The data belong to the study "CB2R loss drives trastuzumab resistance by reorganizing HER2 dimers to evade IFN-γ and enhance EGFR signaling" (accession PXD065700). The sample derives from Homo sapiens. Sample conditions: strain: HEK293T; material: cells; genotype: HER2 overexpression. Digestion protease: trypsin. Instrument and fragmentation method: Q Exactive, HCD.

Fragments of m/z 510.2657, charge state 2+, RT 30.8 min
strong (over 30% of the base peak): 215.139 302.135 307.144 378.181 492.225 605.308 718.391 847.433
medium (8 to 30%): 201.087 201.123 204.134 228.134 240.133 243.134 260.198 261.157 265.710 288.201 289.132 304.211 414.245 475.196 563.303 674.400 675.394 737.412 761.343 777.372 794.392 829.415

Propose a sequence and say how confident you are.
TAELLNAC(cam)K (prob. 0.99)

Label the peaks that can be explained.
201.087 int(AE)
215.139 int(EL-CO)
228.134 int(LN)
243.134 int(EL)
289.132 y2-H2O
302.135 b3
307.144 y2
378.181 y3
475.196 y4-NH3
492.225 y4
605.308 y5
718.391 y6
847.433 y7

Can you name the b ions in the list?
b3.

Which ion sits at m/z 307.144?
The peak at m/z 307.144 belongs to y2, i.e. the last 2 residues (CK), charge 1+.